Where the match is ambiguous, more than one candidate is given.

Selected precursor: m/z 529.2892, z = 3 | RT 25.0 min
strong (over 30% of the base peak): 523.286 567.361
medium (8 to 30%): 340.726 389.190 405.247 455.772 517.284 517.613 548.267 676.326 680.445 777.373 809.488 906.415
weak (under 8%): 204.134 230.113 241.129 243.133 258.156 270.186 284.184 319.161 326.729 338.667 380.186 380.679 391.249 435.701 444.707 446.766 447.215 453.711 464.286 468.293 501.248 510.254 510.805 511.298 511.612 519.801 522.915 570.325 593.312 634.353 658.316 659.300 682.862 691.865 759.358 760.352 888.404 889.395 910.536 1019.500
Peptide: TRPLVLETQTQDGK
ID confidence: 99%
Monoisotopic mass: 1584.8471 Da
Precursor mass error: -0.9 ppm
Explained intensity: 89%
Bonds covered: 10 of 13
Order not fixed by the main ion series: T1-R2, P3-L4, G13-K14
Fragment assignments:
204.134,y2+
319.161,y3+
447.215,y4+
548.267,y5+
676.326,y6+
338.667,y6++
777.373,y7+
389.190,y7++
906.415,y8+
453.711,y8++
1019.500,y9+
510.254,y9++
258.156,b2+
468.293,b4+
567.361,b5+
284.184,b5++
680.445,b6+
340.726,b6++
809.488,b7+
405.247,b7++
910.536,b8+
455.772,b8++
519.801,b9++
570.325,b10++
634.353,b11++
691.865,b12++
658.316,y6-H2O+
659.300,y6-NH3+
759.358,y7-H2O+
760.352,y7-NH3+
380.186,y7-H2O++
380.679,y7-NH3++
888.404,y8-H2O+
889.395,y8-NH3+
444.707,y8-H2O++
501.248,y9-H2O++
241.129,b2-NH3+
446.766,b8-H2O++
682.862,b12-H2O++
523.286,prec-H2O+++
230.113,internal TQ
243.133,internal LE

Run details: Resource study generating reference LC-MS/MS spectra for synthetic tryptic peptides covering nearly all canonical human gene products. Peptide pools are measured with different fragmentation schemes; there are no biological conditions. Sample details: run type: standard. The method of fragmentation was HCD. The sample consists of synthetic peptides.